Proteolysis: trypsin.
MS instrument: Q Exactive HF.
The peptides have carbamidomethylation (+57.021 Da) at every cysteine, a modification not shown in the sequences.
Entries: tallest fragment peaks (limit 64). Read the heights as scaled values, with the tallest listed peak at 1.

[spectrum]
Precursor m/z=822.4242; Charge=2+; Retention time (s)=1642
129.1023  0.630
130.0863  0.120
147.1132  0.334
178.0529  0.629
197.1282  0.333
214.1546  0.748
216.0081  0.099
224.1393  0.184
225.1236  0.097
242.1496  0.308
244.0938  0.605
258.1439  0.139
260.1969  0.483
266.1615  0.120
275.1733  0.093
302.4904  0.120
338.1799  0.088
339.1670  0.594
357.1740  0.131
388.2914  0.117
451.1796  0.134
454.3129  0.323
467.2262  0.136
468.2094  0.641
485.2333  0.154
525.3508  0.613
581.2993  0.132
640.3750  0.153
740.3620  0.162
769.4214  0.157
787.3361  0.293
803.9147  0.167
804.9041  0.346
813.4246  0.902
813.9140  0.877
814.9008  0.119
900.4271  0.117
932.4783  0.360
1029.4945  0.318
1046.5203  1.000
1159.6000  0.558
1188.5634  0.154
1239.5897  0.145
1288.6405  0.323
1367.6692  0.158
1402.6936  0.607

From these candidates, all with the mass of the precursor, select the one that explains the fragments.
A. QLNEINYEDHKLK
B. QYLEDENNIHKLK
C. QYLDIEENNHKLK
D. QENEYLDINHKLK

Candidate A.

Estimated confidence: confident, 99%
Peak identities:
129.1023  y1-H2O
130.0863  y1-NH3
147.1132  y1
214.1546  a2
224.1393  b2-H2O
225.1236  b2-NH3
242.1496  b2
244.0938  int NE
260.1969  y2
266.1615  int HK
338.1799  b3-H2O
339.1670  b3-NH3
357.1740  int LNE
388.2914  y3
467.2262  b4-H2O
468.2094  b4-NH3
485.2333  b4
525.3508  y4
581.2993  b5-NH3
640.3750  y5
740.3620  b12-H2O++
769.4214  y6
813.4246  precursor-H2O++
813.9140  precursor-NH3++
932.4783  y7
1029.4945  y8-NH3
1046.5203  y8
1159.6000  y9
1288.6405  y10
1402.6936  y11